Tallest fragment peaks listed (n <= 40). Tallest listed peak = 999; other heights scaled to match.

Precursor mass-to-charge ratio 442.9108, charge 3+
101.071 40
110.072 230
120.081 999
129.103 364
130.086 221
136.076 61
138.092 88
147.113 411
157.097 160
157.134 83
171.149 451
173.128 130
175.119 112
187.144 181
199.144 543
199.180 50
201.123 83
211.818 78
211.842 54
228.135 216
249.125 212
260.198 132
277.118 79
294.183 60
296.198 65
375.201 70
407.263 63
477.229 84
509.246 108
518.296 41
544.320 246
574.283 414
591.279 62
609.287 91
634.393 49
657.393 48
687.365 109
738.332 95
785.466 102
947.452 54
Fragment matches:
m/z 147.113: y1
m/z 260.198: y2
m/z 407.263: y3
m/z 634.393: y5
m/z 157.097: b2
m/z 509.246: b5
m/z 130.086: y1-NH3
m/z 518.296: y4-NH3
m/z 129.103: a2
m/z 228.135: int(VQ)
m/z 375.201: int(VQF)
m/z 101.071: immonium Q
m/z 110.072: immonium H
m/z 120.081: immonium F
Interpretation: GVHTNPSVQFLK (confidence 0.99)
Modifications: none | Molecular formula: C60H95N17O17 | Precursor error: +1.0 ppm | Protein match: HTH-type transcriptional regulator SlrR (slrR, P71049) | Protein positions: 37-48 | Precursor neutral mass: 1325.711 Da | Stretches of unproven order: G1-V2, H3-N5, P6-S7, V8-Q9

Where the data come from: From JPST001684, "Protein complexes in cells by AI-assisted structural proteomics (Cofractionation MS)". Sample source (organism): Bacillus subtilis subsp. subtilis str. 168. Sample conditions: strain: 168. Protease: trypsin. The mass spectrometer used for acquisition was Q Exactive.